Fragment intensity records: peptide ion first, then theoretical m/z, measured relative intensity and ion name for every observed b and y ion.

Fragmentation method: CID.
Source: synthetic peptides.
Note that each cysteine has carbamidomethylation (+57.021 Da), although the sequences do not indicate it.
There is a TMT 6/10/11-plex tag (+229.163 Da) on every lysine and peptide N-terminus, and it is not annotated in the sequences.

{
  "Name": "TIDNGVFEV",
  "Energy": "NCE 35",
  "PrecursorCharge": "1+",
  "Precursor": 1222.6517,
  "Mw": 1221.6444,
  "peak_list": [[444.302, 6, "b2"], [559.329, 59, "b3"], [673.372, 16, "b4"], [730.393, 33, "b5"], [829.462, 73, "b6"], [976.530, 55, "b7"], [1105.573, 100, "b8"]]
}

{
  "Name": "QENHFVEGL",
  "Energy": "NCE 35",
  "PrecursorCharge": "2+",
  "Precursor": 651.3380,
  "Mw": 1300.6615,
  "peak_list": [[318.166, 3, "y3"], [358.229, 2, "b1"], [369.690, 32, "b4 2+"], [417.234, 5, "y4"], [443.224, 100, "b5 2+"], [487.271, 8, "b2"], [492.759, 63, "b6 2+"], [557.280, 89, "b7 2+"], [564.303, 6, "y5"], [585.791, 97, "b8 2+"], [601.314, 10, "b3"], [701.362, 3, "y6"], [738.373, 27, "b4"], [815.405, 3, "y7"], [885.442, 24, "b5"], [984.510, 17, "b6"]]
}

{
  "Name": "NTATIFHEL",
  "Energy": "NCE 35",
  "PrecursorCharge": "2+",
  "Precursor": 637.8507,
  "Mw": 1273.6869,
  "peak_list": [[344.213, 1, "b1"], [398.203, 13, "y3"], [445.261, 1, "b2"], [466.248, 6, "y8 2+"], [507.782, 51, "b7 2+"], [516.298, 6, "b3"], [545.272, 9, "y4"], [572.303, 100, "b8 2+"], [617.346, 9, "b4"], [658.356, 1, "y5"], [730.430, 30, "b5"], [759.404, 1, "y6"], [877.498, 68, "b6"], [931.488, 1, "y8"], [1014.557, 4, "b7"]]
}

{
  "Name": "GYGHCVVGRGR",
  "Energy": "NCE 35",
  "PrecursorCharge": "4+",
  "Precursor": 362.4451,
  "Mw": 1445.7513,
  "peak_list": [[130.085, 2, "y3 3+"], [175.119, 3, "y1"], [223.135, 1, "y4 2+"], [232.140, 5, "y2"], [272.669, 5, "y5 2+"], [287.192, 2, "b1"], [314.168, 22, "y8 3+"], [322.671, 37, "b4 2+"], [333.175, 4, "y9 3+"], [387.530, 3, "y10 3+"], [388.242, 4, "y3"], [402.687, 100, "b5 2+"], [405.880, 2, "b9 3+"], [424.887, 2, "b10 3+"], [445.263, 2, "y4"], [450.255, 5, "b2"], [452.221, 4, "b6 2+"], [470.748, 7, "y8 2+"], [499.259, 3, "y9 2+"], [507.276, 32, "b3"], [544.331, 1, "y5"], [644.335, 3, "b4"]]
}

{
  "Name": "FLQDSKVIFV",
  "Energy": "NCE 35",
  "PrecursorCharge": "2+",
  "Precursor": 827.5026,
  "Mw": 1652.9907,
  "peak_list": [[377.239, 6, "b1"], [490.323, 6, "b2"], [589.353, 26, "b6 2+"], [618.381, 5, "b3"], [638.887, 63, "b7 2+"], [695.429, 100, "b8 2+"], [733.408, 38, "b4"], [768.963, 57, "b9 2+"], [921.597, 28, "y6"], [1036.624, 5, "y7"], [1164.683, 6, "y8"], [1276.767, 1, "b7"], [1277.767, 7, "y9"]]
}

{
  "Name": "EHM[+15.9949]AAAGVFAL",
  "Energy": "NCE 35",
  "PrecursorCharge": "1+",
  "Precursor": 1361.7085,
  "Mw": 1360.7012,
  "peak_list": [[496.272, 13, "b2"], [643.307, 11, "b3"], [714.344, 17, "b4"], [785.381, 28, "b5"], [856.418, 40, "b6"], [866.444, 2, "y9"], [913.440, 27, "b7"], [1003.503, 18, "y10"], [1012.508, 100, "b8"], [1159.577, 75, "b9"], [1230.614, 93, "b10"]]
}

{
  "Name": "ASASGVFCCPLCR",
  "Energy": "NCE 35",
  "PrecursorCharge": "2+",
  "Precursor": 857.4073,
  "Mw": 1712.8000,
  "peak_list": [[301.207, 34, "b1"], [335.150, 4, "y2"], [388.239, 38, "b2"], [433.177, 1, "y6 2+"], [448.234, 2, "y3"], [459.276, 36, "b3"], [506.712, 3, "y7 2+"], [545.286, 49, "y4"], [546.308, 43, "b4"], [584.757, 2, "y9 2+"], [603.330, 57, "b5"], [628.273, 5, "y10 2+"], [663.791, 1, "y11 2+"], [702.398, 100, "b6"], [705.317, 37, "y5"], [707.307, 2, "y12 2+"], [849.467, 43, "b7"], [865.348, 24, "y6"], [1009.497, 37, "b8"], [1012.416, 94, "y7"], [1111.484, 17, "y8"], [1168.506, 61, "y9"], [1169.528, 87, "b9"], [1255.538, 77, "y10"], [1266.581, 2, "b10"], [1326.575, 33, "y11"], [1379.665, 25, "b11"], [1413.607, 83, "y12"], [1539.696, 20, "b12"]]
}

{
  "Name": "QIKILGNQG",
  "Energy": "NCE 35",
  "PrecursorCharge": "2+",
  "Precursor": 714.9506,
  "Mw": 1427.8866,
  "peak_list": [[318.141, 1, "y3"], [358.229, 14, "b1"], [471.313, 33, "b2"], [479.798, 3, "y7 2+"], [488.246, 3, "y5"], [527.873, 45, "b5 2+"], [536.340, 3, "y8 2+"], [556.384, 35, "b6 2+"], [601.330, 12, "y6"], [613.405, 41, "b7 2+"], [677.435, 100, "b8 2+"], [828.571, 9, "b3"], [941.655, 10, "b4"], [958.588, 12, "y7"], [1054.739, 6, "b5"], [1071.672, 9, "y8"], [1111.760, 8, "b6"], [1225.803, 3, "b7"]]
}

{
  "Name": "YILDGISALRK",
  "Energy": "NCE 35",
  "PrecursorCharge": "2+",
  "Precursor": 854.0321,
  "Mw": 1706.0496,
  "peak_list": [[376.276, 11, "y1"], [393.234, 14, "b1"], [487.321, 61, "y7 2+"], [506.318, 14, "b2"], [532.377, 2, "y2"], [544.835, 2, "y8 2+"], [601.377, 2, "y9 2+"], [619.402, 10, "b3"], [645.461, 2, "y3"], [657.919, 3, "y10 2+"], [666.398, 7, "b10 2+"], [716.498, 4, "y4"], [734.429, 100, "b4"], [791.450, 7, "b5"], [803.530, 19, "y5"], [904.534, 7, "b6"], [916.614, 2, "y6"], [973.636, 100, "y7"], [991.566, 3, "b7"], [1062.603, 2, "b8"], [1088.662, 13, "y8"], [1175.687, 2, "b9"], [1201.747, 15, "y9"], [1314.831, 12, "y10"], [1331.788, 8, "b10"]]
}

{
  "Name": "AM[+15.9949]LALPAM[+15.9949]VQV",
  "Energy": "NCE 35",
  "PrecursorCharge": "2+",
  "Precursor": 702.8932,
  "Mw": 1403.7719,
  "peak_list": [[246.145, 3, "y2"], [301.207, 1, "b1"], [345.213, 5, "y3"], [448.243, 1, "b2"], [492.249, 2, "y4"], [561.327, 2, "b3"], [563.286, 1, "y5"], [632.364, 13, "b4"], [660.339, 58, "y6"], [745.448, 100, "b5"], [773.423, 7, "y7"], [844.460, 1, "y8"], [913.538, 4, "b7"], [1060.573, 9, "b8"], [1159.642, 16, "b9"]]
}

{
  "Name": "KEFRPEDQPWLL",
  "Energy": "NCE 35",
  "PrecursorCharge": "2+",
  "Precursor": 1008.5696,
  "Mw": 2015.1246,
  "peak_list": [[431.265, 1, "y3"], [528.318, 4, "y4"], [587.428, 8, "b1"], [623.371, 12, "b6 2+"], [650.838, 2, "y10 2+"], [656.377, 10, "y5"], [680.885, 100, "b7 2+"], [715.359, 3, "y11 2+"], [716.471, 18, "b2"], [744.914, 21, "b8 2+"], [771.404, 1, "y6"], [793.441, 9, "b9 2+"], [863.539, 7, "b3"], [886.480, 57, "b10 2+"], [943.022, 77, "b11 2+"], [997.499, 2, "y8"], [1019.640, 5, "b4"], [1153.600, 3, "y9"], [1245.736, 4, "b6"], [1300.668, 15, "y10"], [1360.763, 73, "b7"], [1429.711, 5, "y11"], [1488.821, 8, "b8"]]
}

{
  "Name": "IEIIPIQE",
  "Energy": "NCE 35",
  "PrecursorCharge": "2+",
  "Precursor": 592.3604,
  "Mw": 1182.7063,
  "peak_list": [[276.119, 6, "y2"], [486.256, 67, "y4"], [585.381, 2, "b3"], [599.340, 1, "y5"], [698.465, 100, "b4"], [908.602, 16, "b6"], [1036.660, 2, "b7"]]
}

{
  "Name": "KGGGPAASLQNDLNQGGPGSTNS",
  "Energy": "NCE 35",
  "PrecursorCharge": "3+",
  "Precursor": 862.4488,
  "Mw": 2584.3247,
  "peak_list": [[294.218, 1, "b1 2+"], [321.140, 2, "y3"], [351.239, 1, "b3 2+"], [379.750, 4, "b4 2+"], [428.276, 1, "b5 2+"], [463.795, 10, "b6 2+"], [465.194, 2, "y5"], [499.313, 19, "b7 2+"], [542.829, 11, "b8 2+"], [562.247, 16, "y6"], [587.428, 4, "b1"], [599.371, 17, "b9 2+"], [619.268, 12, "y7"], [644.450, 4, "b2"], [663.401, 27, "b10 2+"], [676.290, 19, "y8"], [701.471, 2, "b3"], [720.422, 21, "b11 2+"], [758.492, 10, "b4"], [777.936, 19, "b12 2+"], [804.348, 15, "y9"], [834.478, 40, "b13 2+"], [891.499, 43, "b14 2+"], [918.391, 13, "y10"], [926.582, 2, "b6"], [955.528, 94, "b15 2+"], [984.039, 47, "b16 2+"], [997.620, 1, "b7"], [1012.550, 100, "b17 2+"], [1031.475, 3, "y11"], [1061.076, 2, "b18 2+"], [1084.651, 2, "b8"], [1089.587, 29, "b19 2+"], [1133.103, 28, "b20 2+"], [1146.502, 4, "y12"], [1183.627, 16, "b21 2+"], [1260.545, 5, "y13"], [1388.604, 2, "y14"], [1501.688, 1, "y15"], [1588.720, 2, "y16"], [1659.757, 1, "y17"]]
}

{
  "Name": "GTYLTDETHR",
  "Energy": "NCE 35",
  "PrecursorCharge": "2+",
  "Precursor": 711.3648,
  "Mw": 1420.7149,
  "peak_list": [[287.192, 3, "b1"], [312.178, 3, "y2"], [388.239, 5, "b2"], [413.226, 19, "y3"], [542.268, 77, "y4"], [551.303, 11, "b3"], [624.309, 5, "b9 2+"], [657.295, 6, "y5"], [664.387, 14, "b4"], [758.343, 8, "y6"], [765.434, 6, "b5"], [871.427, 7, "y7"], [880.461, 100, "b6"], [1009.504, 22, "b7"], [1034.490, 7, "y8"], [1110.552, 14, "b8"], [1135.538, 4, "y9"], [1247.611, 13, "b9"]]
}